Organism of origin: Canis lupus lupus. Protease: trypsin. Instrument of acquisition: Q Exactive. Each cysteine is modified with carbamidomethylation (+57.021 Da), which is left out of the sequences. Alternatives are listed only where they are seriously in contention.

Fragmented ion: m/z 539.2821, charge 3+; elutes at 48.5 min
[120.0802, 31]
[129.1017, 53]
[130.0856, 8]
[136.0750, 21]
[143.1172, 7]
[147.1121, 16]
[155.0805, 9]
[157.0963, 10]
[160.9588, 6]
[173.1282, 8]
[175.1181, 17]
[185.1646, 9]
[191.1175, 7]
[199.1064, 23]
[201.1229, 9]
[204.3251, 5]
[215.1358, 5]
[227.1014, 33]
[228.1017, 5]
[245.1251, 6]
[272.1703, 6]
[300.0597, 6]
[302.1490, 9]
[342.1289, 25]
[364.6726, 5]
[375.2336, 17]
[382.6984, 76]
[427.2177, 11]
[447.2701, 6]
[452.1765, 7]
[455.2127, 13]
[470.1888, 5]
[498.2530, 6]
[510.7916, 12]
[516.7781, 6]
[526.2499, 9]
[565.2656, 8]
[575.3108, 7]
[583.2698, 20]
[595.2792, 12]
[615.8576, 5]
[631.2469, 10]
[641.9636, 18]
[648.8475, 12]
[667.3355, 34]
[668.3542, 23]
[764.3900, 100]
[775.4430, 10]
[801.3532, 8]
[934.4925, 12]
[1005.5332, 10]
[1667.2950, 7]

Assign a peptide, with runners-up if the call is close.
GVPEDLAGLPEYLSR
Match confidence: 99%
Other possibilities: none

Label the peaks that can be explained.
ion	m/z
y1	175.1181
y3	375.2336
y5	667.3355
y6	764.3900
y6^2	382.6984
y8	934.4925
y9	1005.5332
b2	157.0963
y2-NH3	245.1251
a2	129.1017
int. LS-CO	173.1282
int. PE-CO	199.1064
int. LS	201.1229
int. PE	227.1014
int. PED	342.1289
int. PEDL	455.2127
int. PEDLA	526.2499
int. PEDLAG	583.2698
Y immonium	136.0750

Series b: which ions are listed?
b2.